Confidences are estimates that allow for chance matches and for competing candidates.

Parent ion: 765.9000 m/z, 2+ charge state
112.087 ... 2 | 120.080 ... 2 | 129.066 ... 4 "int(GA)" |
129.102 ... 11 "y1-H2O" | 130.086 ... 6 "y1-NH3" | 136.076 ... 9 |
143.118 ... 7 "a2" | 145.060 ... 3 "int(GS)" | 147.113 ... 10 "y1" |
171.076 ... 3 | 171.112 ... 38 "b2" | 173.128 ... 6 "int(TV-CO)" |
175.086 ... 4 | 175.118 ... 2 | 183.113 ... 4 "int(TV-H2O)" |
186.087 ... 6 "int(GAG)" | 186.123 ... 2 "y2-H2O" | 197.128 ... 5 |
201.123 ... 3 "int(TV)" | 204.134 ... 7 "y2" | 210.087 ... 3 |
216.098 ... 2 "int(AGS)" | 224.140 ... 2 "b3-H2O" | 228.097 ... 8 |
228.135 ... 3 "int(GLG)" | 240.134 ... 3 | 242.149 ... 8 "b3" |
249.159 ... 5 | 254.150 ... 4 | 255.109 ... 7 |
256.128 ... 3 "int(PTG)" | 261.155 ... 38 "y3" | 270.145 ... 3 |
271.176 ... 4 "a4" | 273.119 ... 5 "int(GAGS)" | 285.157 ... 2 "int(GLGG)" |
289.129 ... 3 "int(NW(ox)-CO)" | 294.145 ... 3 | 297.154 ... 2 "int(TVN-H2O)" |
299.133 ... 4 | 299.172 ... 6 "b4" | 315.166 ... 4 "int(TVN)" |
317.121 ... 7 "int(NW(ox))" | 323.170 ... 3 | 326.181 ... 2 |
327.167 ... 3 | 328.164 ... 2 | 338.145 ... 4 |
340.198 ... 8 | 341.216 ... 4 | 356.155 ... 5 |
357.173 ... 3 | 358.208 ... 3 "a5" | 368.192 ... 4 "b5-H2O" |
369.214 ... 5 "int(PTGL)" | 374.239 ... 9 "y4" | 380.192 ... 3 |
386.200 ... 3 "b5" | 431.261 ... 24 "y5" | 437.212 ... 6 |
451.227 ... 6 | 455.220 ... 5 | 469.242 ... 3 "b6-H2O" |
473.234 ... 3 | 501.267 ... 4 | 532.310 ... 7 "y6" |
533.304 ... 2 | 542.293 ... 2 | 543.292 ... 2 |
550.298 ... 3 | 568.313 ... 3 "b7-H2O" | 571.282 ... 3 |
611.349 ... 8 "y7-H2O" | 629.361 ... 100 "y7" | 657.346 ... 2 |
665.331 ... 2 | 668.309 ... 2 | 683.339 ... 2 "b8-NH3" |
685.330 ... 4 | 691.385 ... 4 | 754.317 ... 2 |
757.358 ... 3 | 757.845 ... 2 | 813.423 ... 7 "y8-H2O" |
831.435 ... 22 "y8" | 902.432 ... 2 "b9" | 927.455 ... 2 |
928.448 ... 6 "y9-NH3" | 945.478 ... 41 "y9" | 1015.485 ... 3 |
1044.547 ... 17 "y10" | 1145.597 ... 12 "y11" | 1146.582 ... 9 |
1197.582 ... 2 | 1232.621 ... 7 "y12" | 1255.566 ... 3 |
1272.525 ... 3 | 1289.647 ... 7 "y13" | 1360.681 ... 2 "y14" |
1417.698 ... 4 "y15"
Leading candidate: IGAGSTVNW(ox)PTGLGGK - 90%
Mods: oxidation on W9
Molecular formula: C67H107N19O22
Calculated monoisotopic mass: 1529.7838 Da
Intensity explained: 73%
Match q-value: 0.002
Measured neutral mass: 1529.785 Da

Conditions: Proteins were proteolysed with trypsin. MS instrument: Q Exactive | fragmentation: HCD.